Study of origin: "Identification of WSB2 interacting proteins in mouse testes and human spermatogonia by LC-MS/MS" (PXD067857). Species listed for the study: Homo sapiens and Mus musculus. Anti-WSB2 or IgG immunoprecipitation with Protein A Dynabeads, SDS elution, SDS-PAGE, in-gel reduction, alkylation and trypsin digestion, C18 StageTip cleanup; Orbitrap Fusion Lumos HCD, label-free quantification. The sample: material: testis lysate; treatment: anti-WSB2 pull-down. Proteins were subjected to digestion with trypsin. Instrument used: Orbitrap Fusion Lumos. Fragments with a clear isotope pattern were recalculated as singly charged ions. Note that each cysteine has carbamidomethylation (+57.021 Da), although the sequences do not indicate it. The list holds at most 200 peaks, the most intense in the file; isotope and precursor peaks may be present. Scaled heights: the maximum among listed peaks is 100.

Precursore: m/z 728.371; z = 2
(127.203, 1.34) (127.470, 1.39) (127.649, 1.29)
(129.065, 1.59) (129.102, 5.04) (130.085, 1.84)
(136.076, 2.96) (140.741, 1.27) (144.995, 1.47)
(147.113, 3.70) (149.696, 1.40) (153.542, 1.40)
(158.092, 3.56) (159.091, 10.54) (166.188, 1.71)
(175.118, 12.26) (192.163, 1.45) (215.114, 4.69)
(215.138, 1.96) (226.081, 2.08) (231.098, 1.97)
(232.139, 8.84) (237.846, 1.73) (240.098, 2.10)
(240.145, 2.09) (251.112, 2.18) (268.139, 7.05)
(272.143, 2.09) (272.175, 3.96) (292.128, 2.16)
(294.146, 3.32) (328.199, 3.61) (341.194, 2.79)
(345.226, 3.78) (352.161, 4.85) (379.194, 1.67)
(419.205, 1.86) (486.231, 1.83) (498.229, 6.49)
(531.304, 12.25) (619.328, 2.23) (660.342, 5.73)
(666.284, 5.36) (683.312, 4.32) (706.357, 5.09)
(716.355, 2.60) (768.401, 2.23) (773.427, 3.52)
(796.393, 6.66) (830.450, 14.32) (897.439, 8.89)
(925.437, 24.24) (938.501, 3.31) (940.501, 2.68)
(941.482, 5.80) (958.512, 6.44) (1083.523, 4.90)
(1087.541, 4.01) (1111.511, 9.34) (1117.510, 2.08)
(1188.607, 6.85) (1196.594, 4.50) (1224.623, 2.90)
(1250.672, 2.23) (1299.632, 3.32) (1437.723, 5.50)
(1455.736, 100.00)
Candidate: (pyro)-QRTEQGLEWIGR
Certainty: 99%
Chemical formula: C63H98N20O20
Calculated monoisotopic mass: 1454.7266 Da
Matched intensity: 79%
Bond coverage: 10 of 11
Interpreted peaks: 158.092 = y1-NH3; 159.091 = immonium W; 175.118 = y1; 215.114 = y2-NH3; 231.098 = internal TE; 232.139 = y2; 240.145 = a2; 251.112 = b2-NH3; 268.139 = b2; 328.199 = y3-NH3; 341.194 = a3; 345.226 = y3; 352.161 = b3-NH3; 486.231 = internal GLEW; 498.229 = b4; 531.304 = y4; 660.342 = y5; 666.284 = b6-NH3; 683.312 = b6; 768.401 = a7; 773.427 = y6; 796.393 = b7; 830.450 = y7; 897.439 = a8; 925.437 = b8; 940.501 = y8-H2O; 941.482 = y8-NH3; 958.512 = y8; 1083.523 = a9; 1087.541 = y9; 1111.511 = b9; 1188.607 = y10; 1224.623 = b10; 1455.736 = p